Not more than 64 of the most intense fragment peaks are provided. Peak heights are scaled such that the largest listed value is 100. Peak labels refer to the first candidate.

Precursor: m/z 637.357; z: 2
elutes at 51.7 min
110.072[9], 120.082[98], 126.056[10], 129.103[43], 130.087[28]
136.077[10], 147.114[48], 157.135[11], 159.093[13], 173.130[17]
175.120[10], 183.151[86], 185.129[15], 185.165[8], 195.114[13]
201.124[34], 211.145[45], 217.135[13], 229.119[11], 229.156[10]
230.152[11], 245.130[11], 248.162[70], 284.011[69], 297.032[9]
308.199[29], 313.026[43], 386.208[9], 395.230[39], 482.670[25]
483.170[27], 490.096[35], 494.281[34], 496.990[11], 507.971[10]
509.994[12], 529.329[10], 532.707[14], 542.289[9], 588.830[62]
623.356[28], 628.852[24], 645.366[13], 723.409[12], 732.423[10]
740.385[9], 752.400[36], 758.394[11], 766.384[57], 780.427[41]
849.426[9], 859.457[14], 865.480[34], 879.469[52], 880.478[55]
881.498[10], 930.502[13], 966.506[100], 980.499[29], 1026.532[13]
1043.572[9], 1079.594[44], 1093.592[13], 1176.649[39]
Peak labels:
120.082,imm F
129.103,y1-H2O
130.087,y1-NH3
147.114,y1
159.093,imm W
183.151,internal PL-CO
195.114,b2
211.145,internal PL
230.152,y2-H2O
248.162,y2
308.199,b3
386.208,internal GSQI
395.230,y3
494.281,b4
588.830,y10²⁺
628.852,p-NH3²⁺
723.409,y6
766.384,b7
780.427,y7
879.469,b8
880.478,b8+i
966.506,y8
1026.532,b9
1079.594,y9
1176.649,y10
Candidates, best first: {"PPLWGSQIFTK": "99%"}
PTMs: none
Theoretical neutral mass: 1272.6867 Da
Matched intensity: 61%
Species: Homo sapiens
Measured neutral mass: 1272.699 Da
Order not shown by the fragments: S6-Q7

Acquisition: Species of origin: Homo sapiens. Method used for fragmentation: HCD.